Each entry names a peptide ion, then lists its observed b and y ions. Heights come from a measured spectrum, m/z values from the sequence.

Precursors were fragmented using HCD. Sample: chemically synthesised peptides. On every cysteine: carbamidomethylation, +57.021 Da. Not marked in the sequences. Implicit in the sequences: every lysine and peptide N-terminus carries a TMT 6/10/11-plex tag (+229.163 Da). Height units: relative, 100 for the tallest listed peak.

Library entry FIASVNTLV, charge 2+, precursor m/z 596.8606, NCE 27
• m=231.170;h=37 y2
• m=332.218;h=4 y3
• m=490.323;h=9 b2
• m=561.360;h=21 b3
• m=648.392;h=43 b4
• m=747.460;h=93 b5
• m=861.503;h=64 b6
• m=962.551;h=100 b7
• m=1075.635;h=4 b8

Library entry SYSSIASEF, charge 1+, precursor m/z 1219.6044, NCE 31
• m=317.202;h=21 b1
• m=480.266;h=25 b2
• m=567.298;h=34 b3
• m=654.330;h=100 b4
• m=767.414;h=78 b5
• m=838.451;h=81 b6
• m=925.483;h=41 b7
• m=1054.525;h=39 b8

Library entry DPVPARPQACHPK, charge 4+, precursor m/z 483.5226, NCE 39
• m=237.168;h=49 y2++
• m=305.697;h=3 y3++
• m=345.197;h=63 b1
• m=376.276;h=59 y1
• m=433.258;h=6 b6++
• m=442.250;h=22 b2
• m=464.257;h=4 y10+++
• m=473.328;h=100 y2
• m=533.787;h=4 y7++
• m=541.318;h=15 b3
• m=545.814;h=7 b8++
• m=581.333;h=12 b9++
• m=610.387;h=2 y3
• m=638.371;h=1 b4
• m=647.356;h=35 y9++
• m=661.348;h=27 b10++
• m=695.882;h=16 y10++
• m=709.408;h=1 b5
• m=729.877;h=5 b11++

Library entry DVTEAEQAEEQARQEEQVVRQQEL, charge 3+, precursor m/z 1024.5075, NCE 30
• m=132.102;h=5 y1
• m=261.145;h=2 y2
• m=345.197;h=100 b1
• m=389.203;h=4 y3
• m=444.266;h=46 b2
• m=517.262;h=4 y4
• m=545.313;h=24 b3
• m=673.363;h=21 y5
• m=674.356;h=53 b4
• m=745.393;h=28 b5
• m=771.405;h=5 y12++
• m=772.431;h=12 y6
• m=806.924;h=8 y13++
• m=843.910;h=22 b13++
• m=870.953;h=37 y14++
• m=874.436;h=37 b6
• m=907.940;h=6 b14++
• m=935.474;h=42 y15++
• m=972.461;h=34 b15++
• m=999.558;h=24 y8
• m=999.996;h=4 y16++
• m=1002.494;h=24 b7
• m=1035.514;h=9 y17++
• m=1036.982;h=33 b16++
• m=1073.531;h=12 b8
• m=1099.543;h=24 y18++
• m=1101.011;h=23 b17++
• m=1128.601;h=16 y9
• m=1150.546;h=19 b18++
• m=1164.065;h=7 y19++
• m=1199.583;h=24 y20++
• m=1200.080;h=36 b19++
• m=1202.574;h=13 b9
• m=1257.643;h=8 y10
• m=1264.105;h=7 y21++
• m=1314.628;h=23 y22++
• m=1331.616;h=9 b10
• m=1364.163;h=27 y23++
• m=1385.702;h=7 y11
• m=1459.675;h=25 b11
• m=1530.712;h=2 b12

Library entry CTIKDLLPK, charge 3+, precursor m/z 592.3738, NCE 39
• m=237.168;h=1 y2++
• m=376.276;h=25 y1
• m=390.201;h=17 b1
• m=473.328;h=100 y2
• m=481.299;h=4 b4++
• m=491.249;h=17 b2
• m=538.812;h=87 b5++
• m=586.413;h=15 y3
• m=595.354;h=25 b6++
• m=604.333;h=12 b3
• m=642.936;h=3 y7++
• m=651.896;h=13 b7++
• m=693.460;h=5 y8++
• m=699.497;h=11 y4
• m=814.524;h=6 y5
• m=1076.617;h=15 b5
• m=1189.702;h=6 b6
• m=1302.786;h=4 b7

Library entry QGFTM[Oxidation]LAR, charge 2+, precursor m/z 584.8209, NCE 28
• m=175.119;h=100 y1
• m=246.156;h=5 y2
• m=358.229;h=48 b1
• m=359.240;h=14 y3
• m=406.210;h=5 y7++
• m=415.250;h=9 b2
• m=562.319;h=23 b3
• m=663.366;h=13 b4
• m=810.402;h=31 b5
• m=811.413;h=29 y7
• m=923.486;h=15 b6
• m=994.523;h=26 b7

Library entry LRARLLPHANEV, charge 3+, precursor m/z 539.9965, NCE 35
• m=118.086;h=12 y1
• m=247.129;h=4 y2
• m=363.750;h=8 b4++
• m=476.835;h=22 b6++
• m=525.361;h=24 b7++
• m=593.890;h=100 b8++
• m=629.409;h=34 b9++
• m=666.321;h=6 y6
• m=686.430;h=38 b10++
• m=750.952;h=18 b11++

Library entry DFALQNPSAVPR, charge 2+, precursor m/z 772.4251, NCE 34
• m=175.119;h=19 y1
• m=272.172;h=51 y2
• m=345.197;h=100 b1
• m=371.240;h=11 y3
• m=442.277;h=9 y4
• m=491.277;h=4 y9++
• m=492.266;h=45 b2
• m=563.303;h=68 b3
• m=626.362;h=49 y6
• m=676.387;h=58 b4
• m=740.405;h=38 y7
• m=804.445;h=66 b5
• m=868.464;h=37 y8
• m=918.488;h=79 b6
• m=981.548;h=33 y9
• m=1052.585;h=34 y10
• m=1102.573;h=11 b8
• m=1173.610;h=23 b9
• m=1199.653;h=74 y11
• m=1272.679;h=27 b10
• m=1369.731;h=7 b11

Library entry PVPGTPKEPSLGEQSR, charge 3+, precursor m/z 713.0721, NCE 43
• m=175.119;h=43 y1
• m=262.151;h=8 y2
• m=327.223;h=14 b1
• m=390.210;h=31 y3
• m=426.291;h=100 b2
• m=519.252;h=2 y4
• m=523.344;h=1 b3
• m=568.366;h=7 b7++
• m=576.274;h=12 y5
• m=580.366;h=12 b4
• m=632.887;h=13 b8++
• m=681.413;h=15 b5
• m=689.358;h=6 y6
• m=724.929;h=6 b10++
• m=728.901;h=29 y11++
• m=776.390;h=5 y7
• m=779.425;h=4 y12++
• m=781.471;h=2 b11++
• m=807.936;h=4 y13++
• m=809.982;h=3 b12++
• m=856.462;h=40 y14++
• m=873.442;h=61 y8
• m=982.049;h=1 b15++
• m=1002.485;h=8 y9
• m=1456.796;h=4 y11

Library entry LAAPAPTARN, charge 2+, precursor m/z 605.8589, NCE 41
• m=133.061;h=3 y1
• m=279.653;h=2 y5++
• m=289.162;h=8 y2
• m=343.254;h=87 b1
• m=360.199;h=10 y3
• m=414.291;h=100 b2
• m=461.247;h=3 y4
• m=485.328;h=94 b3
• m=539.832;h=9 b9++
• m=558.299;h=17 y5
• m=582.381;h=12 b4
• m=629.337;h=6 y6
• m=653.418;h=77 b5
• m=726.389;h=57 y7
• m=797.426;h=24 y8
• m=868.464;h=45 y9
• m=922.556;h=3 b8

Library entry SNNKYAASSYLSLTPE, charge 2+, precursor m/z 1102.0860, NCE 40
• m=148.060;h=3 y1
• m=245.113;h=84 y2
• m=317.202;h=6 b1
• m=346.161;h=10 y3
• m=431.245;h=5 b2
• m=545.288;h=6 b3
• m=546.277;h=1 y5
• m=647.861;h=59 b8++
• m=691.377;h=100 b9++
• m=772.909;h=53 b10++
• m=829.451;h=22 b11++
• m=829.946;h=12 y13++
• m=872.967;h=12 b12++
• m=902.546;h=9 b4
• m=1065.609;h=10 b5
• m=1136.646;h=9 b6
• m=1207.684;h=5 b7
• m=1294.716;h=4 b8
• m=1381.748;h=3 b9
• m=1544.811;h=1 b10

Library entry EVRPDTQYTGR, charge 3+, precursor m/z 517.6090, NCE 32
• m=175.119;h=13 y1
• m=232.140;h=3 y2
• m=307.695;h=22 b3++
• m=333.188;h=7 y3
• m=356.221;h=1 b4++
• m=359.213;h=16 b1
• m=413.735;h=100 b5++
• m=458.281;h=5 b2
• m=464.258;h=4 b6++
• m=469.222;h=5 y8++
• m=496.251;h=13 y4
• m=528.288;h=15 b7++
• m=547.273;h=1 y9++
• m=596.807;h=33 y10++
• m=609.819;h=13 b8++
• m=624.310;h=10 y5
• m=660.343;h=11 b9++
• m=688.854;h=17 b10++
• m=725.358;h=54 y6
• m=840.385;h=4 y7
• m=937.437;h=16 y8